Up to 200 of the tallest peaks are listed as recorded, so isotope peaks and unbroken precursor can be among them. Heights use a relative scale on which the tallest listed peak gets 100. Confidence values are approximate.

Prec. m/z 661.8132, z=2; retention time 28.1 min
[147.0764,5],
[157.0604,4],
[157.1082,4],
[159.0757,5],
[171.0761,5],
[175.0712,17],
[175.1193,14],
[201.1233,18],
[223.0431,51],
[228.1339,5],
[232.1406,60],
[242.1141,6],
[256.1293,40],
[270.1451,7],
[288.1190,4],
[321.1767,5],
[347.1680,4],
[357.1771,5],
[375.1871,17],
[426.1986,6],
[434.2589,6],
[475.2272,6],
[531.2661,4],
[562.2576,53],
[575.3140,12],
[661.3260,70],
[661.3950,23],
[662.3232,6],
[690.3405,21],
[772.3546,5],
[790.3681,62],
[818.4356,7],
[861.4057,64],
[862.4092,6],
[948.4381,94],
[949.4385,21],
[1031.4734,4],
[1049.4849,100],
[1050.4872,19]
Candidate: SSVTSAEVSQDGR
Match confidence: 0.99
Other candidates: -
Mods: none
Molecular formula: C51H87N17O24
Calculated mass: 1321.6110 Da
Precursor error: +0.6 ppm
Cleavages seen: 10 of 12
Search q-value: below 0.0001
Source protein: Serine-threonine kinase receptor-associated protein (KK1_027070, A0A151S8K4)
Precursor neutral mass: 1321.612 Da
Fragment assignments:
* 1049.4849 = y10
* 948.4381 = y9
* 861.4057 = y8
* 790.3681 = y7
* 232.1406 = y2
* 562.2576 = y5
* 256.1293 = b3-H2O
* 949.4385 = y9 isotope
* 1050.4872 = y10 isotope
* 201.1233 = internal VT
* 375.1871 = b4
* 175.0712 = b2
* 175.1193 = y1
* 475.2272 = y4
* 862.4092 = y8 isotope
* 357.1771 = b4-H2O
* 772.3546 = y7-H2O
* 147.0764 = a2
* 159.0757 = internal SA
* 1031.4734 = y10-H2O
* 347.1680 = y3
* 157.0604 = b2-H2O
* 157.1082 = y1-H2O
* 288.1190 = internal SAE

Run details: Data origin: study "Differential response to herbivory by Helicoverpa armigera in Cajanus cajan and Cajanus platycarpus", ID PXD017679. Source organism: Cajanus cajan. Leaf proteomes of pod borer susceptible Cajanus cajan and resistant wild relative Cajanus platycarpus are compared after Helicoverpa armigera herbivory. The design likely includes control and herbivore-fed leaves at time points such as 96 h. Sample conditions: material: leaf. The digestion used trypsin. Which instrument? Q Exactive HF.